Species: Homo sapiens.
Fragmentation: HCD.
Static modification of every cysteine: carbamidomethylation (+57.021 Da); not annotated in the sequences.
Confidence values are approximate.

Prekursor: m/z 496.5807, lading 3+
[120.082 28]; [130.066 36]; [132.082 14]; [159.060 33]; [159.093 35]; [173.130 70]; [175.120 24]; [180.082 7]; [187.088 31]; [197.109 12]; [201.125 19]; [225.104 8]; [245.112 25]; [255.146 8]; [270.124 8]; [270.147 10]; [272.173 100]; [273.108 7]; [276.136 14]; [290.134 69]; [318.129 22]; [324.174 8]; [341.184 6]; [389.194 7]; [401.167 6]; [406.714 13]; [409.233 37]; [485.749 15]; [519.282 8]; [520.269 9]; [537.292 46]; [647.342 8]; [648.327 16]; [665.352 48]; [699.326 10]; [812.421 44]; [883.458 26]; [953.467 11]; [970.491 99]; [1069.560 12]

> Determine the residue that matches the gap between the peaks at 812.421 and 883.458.
Subtraction gives 71.037, which matches the residue mass of alanine (A) (71.037).

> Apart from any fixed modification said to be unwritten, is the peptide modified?
No, there is none to report.

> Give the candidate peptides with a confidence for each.
MWTVSAFQQHPR (99%)

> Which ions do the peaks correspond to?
{"F immonium": 120.082, "W immonium": 159.093, "int. TV-28": 173.130, "y1": 175.120, "int. TV": 201.125, "y2-17": 255.146, "y2": 272.173, "int. FQ": 276.136, "a2": 290.134, "b2": 318.129, "b3-18": 401.167, "y6^2": 406.714, "y3": 409.233, "y8^2": 485.749, "y4-18": 519.282, "y4-17": 520.269, "y4": 537.292, "y5-17": 648.327, "y5": 665.352, "y6": 812.421, "y7": 883.458, "y8-17": 953.467, "y8": 970.491, "y9": 1069.560}

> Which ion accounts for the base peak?
Identity of m/z 272.173: y2 - the last 2 residues (PR), charge 1+.

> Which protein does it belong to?
Glucosamine-6-phosphate deaminase 1 (GNPDA1, P46926), residues 223 to 234 (other genes whose proteins hold it: 1).

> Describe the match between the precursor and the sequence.
Since the calculated m/z is 496.5786, the error works out to +4.2 ppm.